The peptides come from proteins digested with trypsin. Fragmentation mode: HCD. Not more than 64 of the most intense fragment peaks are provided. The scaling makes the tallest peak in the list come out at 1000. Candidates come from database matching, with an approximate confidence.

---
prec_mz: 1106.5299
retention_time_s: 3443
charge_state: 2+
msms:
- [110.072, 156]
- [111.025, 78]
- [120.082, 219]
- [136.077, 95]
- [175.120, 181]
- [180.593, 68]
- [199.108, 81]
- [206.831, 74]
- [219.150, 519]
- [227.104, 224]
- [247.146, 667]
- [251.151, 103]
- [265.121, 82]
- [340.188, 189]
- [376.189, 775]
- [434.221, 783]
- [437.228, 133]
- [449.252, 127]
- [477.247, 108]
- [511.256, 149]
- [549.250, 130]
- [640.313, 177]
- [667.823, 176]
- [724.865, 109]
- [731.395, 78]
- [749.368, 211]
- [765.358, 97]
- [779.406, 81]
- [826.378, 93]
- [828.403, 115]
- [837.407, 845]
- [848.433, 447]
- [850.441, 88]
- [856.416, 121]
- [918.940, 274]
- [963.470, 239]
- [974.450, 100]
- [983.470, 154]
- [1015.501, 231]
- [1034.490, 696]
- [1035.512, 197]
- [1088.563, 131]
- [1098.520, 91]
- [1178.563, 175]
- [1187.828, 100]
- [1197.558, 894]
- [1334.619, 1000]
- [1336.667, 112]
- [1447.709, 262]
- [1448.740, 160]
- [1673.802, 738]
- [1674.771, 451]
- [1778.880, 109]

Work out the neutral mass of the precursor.
2211.045 Da, where the mass equals 2 times (m/z − 1.00728).

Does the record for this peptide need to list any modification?
No modification to report.

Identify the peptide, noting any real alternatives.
{"FVEYPELHYADVTVDAGMR": 0.99}

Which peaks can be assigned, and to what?
110.072 immonium H | 120.082 immonium F | 136.077 immonium Y | 175.120 y1 | 199.108 internal-PE-CO | 219.150 a2 | 227.104 internal-PE | 247.146 b2 | 251.151 internal-LH | 340.188 internal-PEL | 376.189 b3 | 434.221 y4 | 477.247 internal-PELH | 549.250 y5 | 640.313 internal-PELHY | 667.823 y12²⁺ | 749.368 y7 | 765.358 b6 | 828.403 y15-H2O²⁺ | 837.407 y15²⁺ | 848.433 y8 | 918.940 y16²⁺ | 963.470 y9 | 974.450 y17-H2O²⁺ | 983.470 y17²⁺ | 1015.501 b8 | 1034.490 y10 | 1178.563 b9 | 1197.558 y11 | 1334.619 y12 | 1447.709 y13 | 1673.802 y15